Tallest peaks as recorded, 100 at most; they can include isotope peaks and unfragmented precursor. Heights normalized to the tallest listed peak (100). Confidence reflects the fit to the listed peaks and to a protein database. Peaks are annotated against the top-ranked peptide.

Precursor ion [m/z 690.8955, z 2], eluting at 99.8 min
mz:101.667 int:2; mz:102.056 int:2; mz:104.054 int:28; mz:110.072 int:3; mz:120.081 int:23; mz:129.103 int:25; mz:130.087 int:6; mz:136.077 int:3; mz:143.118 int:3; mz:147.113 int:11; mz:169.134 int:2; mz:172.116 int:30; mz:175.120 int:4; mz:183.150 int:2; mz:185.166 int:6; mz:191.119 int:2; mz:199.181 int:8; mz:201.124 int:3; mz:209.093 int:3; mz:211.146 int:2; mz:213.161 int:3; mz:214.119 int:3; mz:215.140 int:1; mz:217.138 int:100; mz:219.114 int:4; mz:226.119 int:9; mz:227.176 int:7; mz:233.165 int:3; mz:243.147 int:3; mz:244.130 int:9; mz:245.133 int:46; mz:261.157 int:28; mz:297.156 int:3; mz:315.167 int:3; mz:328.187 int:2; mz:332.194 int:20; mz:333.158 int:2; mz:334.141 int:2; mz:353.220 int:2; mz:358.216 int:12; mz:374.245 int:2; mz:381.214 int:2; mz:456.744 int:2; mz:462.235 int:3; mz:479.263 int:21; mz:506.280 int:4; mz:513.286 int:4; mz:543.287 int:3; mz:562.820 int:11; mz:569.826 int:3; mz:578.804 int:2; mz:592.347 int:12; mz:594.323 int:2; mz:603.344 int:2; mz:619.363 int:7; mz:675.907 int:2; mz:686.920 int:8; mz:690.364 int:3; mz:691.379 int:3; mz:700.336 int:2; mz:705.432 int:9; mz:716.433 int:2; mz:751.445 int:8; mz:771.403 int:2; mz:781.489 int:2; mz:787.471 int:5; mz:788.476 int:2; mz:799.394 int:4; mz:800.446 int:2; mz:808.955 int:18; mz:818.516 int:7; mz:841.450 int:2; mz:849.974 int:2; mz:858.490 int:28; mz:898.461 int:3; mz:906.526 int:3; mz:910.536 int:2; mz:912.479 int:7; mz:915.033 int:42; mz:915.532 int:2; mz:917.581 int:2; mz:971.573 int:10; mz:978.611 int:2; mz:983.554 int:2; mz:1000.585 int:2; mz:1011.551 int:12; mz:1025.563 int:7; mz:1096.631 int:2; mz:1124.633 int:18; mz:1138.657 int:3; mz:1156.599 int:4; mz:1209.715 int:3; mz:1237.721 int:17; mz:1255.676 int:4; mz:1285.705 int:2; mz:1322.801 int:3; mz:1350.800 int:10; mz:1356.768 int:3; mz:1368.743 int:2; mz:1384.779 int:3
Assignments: 175.120 y1; 353.220 a4; 358.216 y3-NH3; 381.214 b4; 594.323 b6; 603.344 y5; 716.433 y6; 787.471 y7; 788.476 y7 M+1; 983.554 y9-NH3; 1000.585 y9
Best hit: [-17.0265]-QGLVNVALDILSR - 60%
Measured neutral mass: 1379.776 Da
Likely interfering peptide: MLLVDELRDAVLLLFANK (3+, m/z 691.73): 147.113 y1; 245.133 b2; 261.157 y2; 332.194 y3; 479.263 y4; 592.347 y5; 705.432 y6; 818.516 y7; 917.581 y8; 1255.676 b11

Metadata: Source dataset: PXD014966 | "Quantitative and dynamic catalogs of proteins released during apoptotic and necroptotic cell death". The sample derives from Homo sapiens. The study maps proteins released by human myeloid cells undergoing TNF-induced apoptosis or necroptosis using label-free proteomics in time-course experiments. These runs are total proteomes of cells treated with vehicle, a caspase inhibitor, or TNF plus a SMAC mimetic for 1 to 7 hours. Experimental condition: time: 1 h; method: label-free. Cleaved with trypsin. Fragmentation was carried out by HCD.